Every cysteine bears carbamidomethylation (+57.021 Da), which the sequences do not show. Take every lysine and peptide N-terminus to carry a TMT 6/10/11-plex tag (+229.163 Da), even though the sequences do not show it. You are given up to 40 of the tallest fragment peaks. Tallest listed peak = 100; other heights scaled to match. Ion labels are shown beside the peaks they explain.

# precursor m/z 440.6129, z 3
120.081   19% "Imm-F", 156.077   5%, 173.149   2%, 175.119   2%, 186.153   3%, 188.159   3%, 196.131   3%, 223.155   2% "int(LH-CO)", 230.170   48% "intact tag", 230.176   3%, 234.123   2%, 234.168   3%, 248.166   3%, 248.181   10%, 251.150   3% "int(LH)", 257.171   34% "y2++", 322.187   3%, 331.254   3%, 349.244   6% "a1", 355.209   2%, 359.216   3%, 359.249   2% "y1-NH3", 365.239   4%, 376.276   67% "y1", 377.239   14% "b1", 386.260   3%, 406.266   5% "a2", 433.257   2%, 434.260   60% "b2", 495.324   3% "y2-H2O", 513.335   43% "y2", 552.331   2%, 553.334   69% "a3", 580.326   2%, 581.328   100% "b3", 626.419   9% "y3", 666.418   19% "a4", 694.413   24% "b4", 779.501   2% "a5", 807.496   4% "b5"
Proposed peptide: FGFILHK - 0.99
Formula: C60[13C]8H104N12[15N]2O12
Monoisotopic mass: 1318.8167 Da
Precursor error: +0.1 ppm
Backbone bonds with an ion: 6 of 6
Precursor neutral mass: 1318.817 Da
Residues whose order the peaks leave open: none

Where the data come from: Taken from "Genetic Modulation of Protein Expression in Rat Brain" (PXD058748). The sample was taken from Rattus norvegicus. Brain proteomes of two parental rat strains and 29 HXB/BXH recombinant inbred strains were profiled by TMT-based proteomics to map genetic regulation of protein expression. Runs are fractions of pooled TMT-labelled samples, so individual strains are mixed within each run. The sample: material: whole brain. Digestion of the proteins employed trypsin. MS/MS on Orbitrap Fusion, fragmentation by HCD.